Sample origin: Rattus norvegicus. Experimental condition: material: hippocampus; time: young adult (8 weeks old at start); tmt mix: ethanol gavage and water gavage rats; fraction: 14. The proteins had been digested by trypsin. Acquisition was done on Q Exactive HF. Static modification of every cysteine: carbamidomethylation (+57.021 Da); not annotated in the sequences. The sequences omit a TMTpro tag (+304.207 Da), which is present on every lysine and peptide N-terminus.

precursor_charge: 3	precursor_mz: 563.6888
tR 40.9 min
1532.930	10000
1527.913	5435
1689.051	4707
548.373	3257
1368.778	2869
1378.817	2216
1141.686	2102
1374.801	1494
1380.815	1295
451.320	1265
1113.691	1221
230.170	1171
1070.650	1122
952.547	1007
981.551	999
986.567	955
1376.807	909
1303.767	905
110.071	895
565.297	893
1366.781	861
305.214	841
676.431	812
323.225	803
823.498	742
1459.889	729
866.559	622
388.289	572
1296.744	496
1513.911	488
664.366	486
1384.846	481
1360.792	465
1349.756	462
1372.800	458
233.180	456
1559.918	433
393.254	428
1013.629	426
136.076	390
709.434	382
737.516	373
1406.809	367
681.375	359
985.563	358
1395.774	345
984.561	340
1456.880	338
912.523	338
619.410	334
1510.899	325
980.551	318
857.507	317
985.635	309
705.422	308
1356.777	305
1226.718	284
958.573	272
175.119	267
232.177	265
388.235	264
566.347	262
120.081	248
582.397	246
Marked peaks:
* 120.081 = imm. F
* 305.214 = cleaved tag
* 451.320 = y1
* 548.373 = y2
* 619.410 = y3
* 676.431 = y4
* 737.516 = b1
* 823.498 = y5
* 866.559 = b2
* 952.547 = y6
* 985.635 = a3
* 1013.629 = b3
* 1070.650 = b4
* 1113.691 = a5
* 1141.686 = b5
* 1689.051 = precursor
Potential peptides: {"KEFGAPK": "99%"}
Modifications: only the fixed ones
Elemental formula: C60[13C]21H132N12[15N]6O19
Calculated mass: 1688.0443 Da
Protein match: phosphoinositide 5-phosphatase (Synj1, A0A8I6AFG5)
Residues: 1180-1186
Protein's organism: Rattus norvegicus
Precursor neutral mass: 1688.045 Da
Order not shown by the fragments: none